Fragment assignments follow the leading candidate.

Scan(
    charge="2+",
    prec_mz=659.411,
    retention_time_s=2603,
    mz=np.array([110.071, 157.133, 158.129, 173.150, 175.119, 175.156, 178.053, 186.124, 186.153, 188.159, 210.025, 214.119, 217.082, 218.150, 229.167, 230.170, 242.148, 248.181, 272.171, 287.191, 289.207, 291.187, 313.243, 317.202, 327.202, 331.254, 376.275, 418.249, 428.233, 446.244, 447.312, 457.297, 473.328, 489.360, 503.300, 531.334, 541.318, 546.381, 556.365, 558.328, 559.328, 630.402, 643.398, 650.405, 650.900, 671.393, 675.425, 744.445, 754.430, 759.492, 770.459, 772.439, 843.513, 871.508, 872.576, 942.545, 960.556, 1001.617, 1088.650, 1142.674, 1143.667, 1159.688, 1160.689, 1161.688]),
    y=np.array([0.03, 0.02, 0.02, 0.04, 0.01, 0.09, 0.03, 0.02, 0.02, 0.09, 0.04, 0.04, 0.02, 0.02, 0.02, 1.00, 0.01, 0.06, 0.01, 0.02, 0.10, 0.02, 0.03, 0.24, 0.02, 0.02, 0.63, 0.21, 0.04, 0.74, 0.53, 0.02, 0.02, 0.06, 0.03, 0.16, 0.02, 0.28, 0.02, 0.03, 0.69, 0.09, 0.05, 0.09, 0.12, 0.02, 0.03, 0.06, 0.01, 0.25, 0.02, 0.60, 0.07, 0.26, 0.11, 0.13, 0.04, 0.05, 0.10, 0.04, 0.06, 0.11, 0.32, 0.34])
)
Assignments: y1 376.28 | y2 447.31 | y3 546.38 | y5 759.49 | y6 872.58 | y7 1001.62 | b1 317.20 | b2 446.24 | b3 559.33 | b5 772.44 | b6 871.51 | b7 942.55 | y4-17 643.40 | b2-18 428.23 | b3-18 541.32 | b5-18 754.43 | a1 289.21 | a2 418.25 | a3 531.33 | a5 744.45 | a6 843.51 | p-18^2 650.41 | p-17^2 650.90 | int. VN-28 186.12 | int. VN 214.12 | int. LVN 327.20 | cleaved tag 230.17
Candidate peptides:
* [TMT6plex]-SELVNVAK[TMT6plex] (prob. 99%)
Modifications: a TMT 6/10/11-plex tag on the N-terminus and a TMT 6/10/11-plex tag on K8
Calculated mass: 1316.8069 Da
Share of listed intensity explained: 77%
Bonds covered: 6 of 7
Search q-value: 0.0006
Order not shown by the fragments: V4-N5

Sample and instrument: Protease for the digest: trypsin.